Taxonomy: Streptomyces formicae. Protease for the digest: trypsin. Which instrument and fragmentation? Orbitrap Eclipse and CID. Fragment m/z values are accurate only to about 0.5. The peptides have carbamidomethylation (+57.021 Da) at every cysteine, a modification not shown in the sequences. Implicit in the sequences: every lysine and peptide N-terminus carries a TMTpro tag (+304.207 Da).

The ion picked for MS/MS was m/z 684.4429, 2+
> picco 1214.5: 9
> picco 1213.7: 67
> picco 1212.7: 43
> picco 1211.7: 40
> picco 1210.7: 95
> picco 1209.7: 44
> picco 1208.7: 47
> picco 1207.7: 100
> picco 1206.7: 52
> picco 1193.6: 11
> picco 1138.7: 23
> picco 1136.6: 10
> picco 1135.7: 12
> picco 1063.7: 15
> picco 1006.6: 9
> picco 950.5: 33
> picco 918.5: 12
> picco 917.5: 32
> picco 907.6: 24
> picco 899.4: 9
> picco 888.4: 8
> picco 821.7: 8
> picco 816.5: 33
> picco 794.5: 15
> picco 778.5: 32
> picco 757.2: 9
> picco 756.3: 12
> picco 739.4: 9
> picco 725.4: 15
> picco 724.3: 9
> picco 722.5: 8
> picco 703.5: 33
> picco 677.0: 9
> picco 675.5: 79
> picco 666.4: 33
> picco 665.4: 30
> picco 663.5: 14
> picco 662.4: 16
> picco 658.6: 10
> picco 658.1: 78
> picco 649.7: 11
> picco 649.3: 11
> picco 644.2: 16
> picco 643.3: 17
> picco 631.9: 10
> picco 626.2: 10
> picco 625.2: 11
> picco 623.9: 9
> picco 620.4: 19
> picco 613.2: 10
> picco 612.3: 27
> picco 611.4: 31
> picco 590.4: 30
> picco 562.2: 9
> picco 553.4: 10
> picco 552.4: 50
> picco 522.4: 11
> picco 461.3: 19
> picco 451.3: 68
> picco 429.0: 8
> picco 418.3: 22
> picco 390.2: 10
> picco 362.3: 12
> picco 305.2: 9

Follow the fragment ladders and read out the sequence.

The neutral mass of the precursor (m/z 684.4429, 2+) is 1366.871 Da.

y series read C-terminus first; origin at water plus a proton (19.018):
y1 451.3: +432.3 = K(+304.21)
y2 552.4: +101.1 = T
y3 665.4: +113.0 = L/I
y4 778.5: +113.1 = L/I
y5 907.6: +129.1 = E
y6 1006.6: +99.0 = V
From the final y ion to the full peptide (MH+): 361.3 = G with the terminal +304.21

b ions read from the N-terminal end; the starting point is a proton (1.007):
b1 362.3: +361.3 = G with the terminal +304.21
b2 461.3: +99.0 = V
b3 590.4: +129.1 = E
b4 703.5: +113.1 = L/I
b5 816.5: +113.0 = L/I
b6 917.5: +101.0 = T
Gap from the last b ion to MH+ - H2O: 432.4 = K(+304.21)

Answer: the peptide is GVELLTK, with calculated mass 1366.868 Da. The ladders do not distinguish L from I.

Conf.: 0.99
Peaks accounted for: 675.5 -> precursor-H2O^2, 451.3 -> y1, 552.4 -> y2, 816.5 -> b5, 703.5 -> b4, 917.5 -> b6, 778.5 -> y4, 665.4 -> y3, 590.4 -> b3, 907.6 -> y5, 461.3 -> b2, 362.3 -> b1, 918.5 -> b6 13C, 553.4 -> y2 13C, 1006.6 -> y6